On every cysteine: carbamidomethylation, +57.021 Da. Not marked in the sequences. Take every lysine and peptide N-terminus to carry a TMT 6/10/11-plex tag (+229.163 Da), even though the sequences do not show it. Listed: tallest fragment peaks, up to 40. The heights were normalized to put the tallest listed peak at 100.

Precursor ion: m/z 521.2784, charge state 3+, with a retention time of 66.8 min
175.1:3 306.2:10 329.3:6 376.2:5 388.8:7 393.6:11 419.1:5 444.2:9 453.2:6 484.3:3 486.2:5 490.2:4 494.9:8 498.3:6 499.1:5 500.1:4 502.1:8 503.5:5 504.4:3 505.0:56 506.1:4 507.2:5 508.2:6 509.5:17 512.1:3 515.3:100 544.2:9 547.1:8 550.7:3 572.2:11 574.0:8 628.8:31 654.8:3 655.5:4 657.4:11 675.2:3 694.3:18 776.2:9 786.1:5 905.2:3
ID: ADQIETQQLMR
Match probability: 0.99
Modified residues: only the fixed ones
Formula: C62[13C]4H113N18[15N]O22S
Calculated mass: 1560.8133 Da
Precursor error: +0.1 ppm
Observed mass: 1560.813 Da
Assignments: 175.1 y1, 306.2 y2, 388.8 y6^2+, 393.6 b5^2+, 419.1 y3, 444.2 b6^2+ or y7-H2O^2+, 453.2 y7^2+, 508.2 b7^2+, 509.5 y8^2+, 515.3 p-H2O^3+, 544.2 b3, 547.1 y4, 572.2 b8^2+, 574.0 y9^2+, 628.8 b9^2+, 657.4 b4, 675.2 y5, 694.3 b10^2+, 776.2 y6, 786.1 b5

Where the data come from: The sample was obtained from Mus musculus. The peptides result from digestion with trypsin. The experiment used CID for fragmentation. Fragments were measured at unit resolution, so match them within 0.5 m/z.